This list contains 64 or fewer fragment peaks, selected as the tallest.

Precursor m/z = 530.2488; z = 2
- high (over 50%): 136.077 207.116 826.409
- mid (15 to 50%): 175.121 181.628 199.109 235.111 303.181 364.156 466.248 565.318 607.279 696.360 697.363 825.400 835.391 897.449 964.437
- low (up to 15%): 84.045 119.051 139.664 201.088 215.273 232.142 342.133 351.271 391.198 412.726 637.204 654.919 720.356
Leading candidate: YAEMVYAGR (almost certain)
Monoisotopic mass: 1058.4855 Da; Error: -2.3 ppm; Intensity explained: 53%; Cleavages seen: 7 of 8; Measured neutral mass: 1058.483 Da; Stretches of unproven order: Y1-A2
Fragment matches: immonium E-H2O at 84.045, immonium Y at 136.077, y1 at 175.121, int AE at 201.088, a2 at 207.116, y2 at 232.142, b2 at 235.111, y3 at 303.181, b3 at 364.156, y4 at 466.248, y5 at 565.318, y6 at 696.360, y7 at 825.400

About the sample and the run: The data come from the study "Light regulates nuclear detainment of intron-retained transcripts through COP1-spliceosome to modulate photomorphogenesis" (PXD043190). Origin (species): Arabidopsis thaliana. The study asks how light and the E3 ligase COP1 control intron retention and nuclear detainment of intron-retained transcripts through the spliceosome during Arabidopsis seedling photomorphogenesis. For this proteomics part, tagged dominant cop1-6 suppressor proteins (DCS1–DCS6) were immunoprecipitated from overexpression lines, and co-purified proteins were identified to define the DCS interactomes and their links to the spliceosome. Conditions of this sample: genotype: DCS3 overexpression (HA tag); treatment: immunoprecipitation bait DCS3 (HA tag). The sample was digested using trypsin. Spectra were acquired by HCD fragmentation; the instrument was Orbitrap Fusion.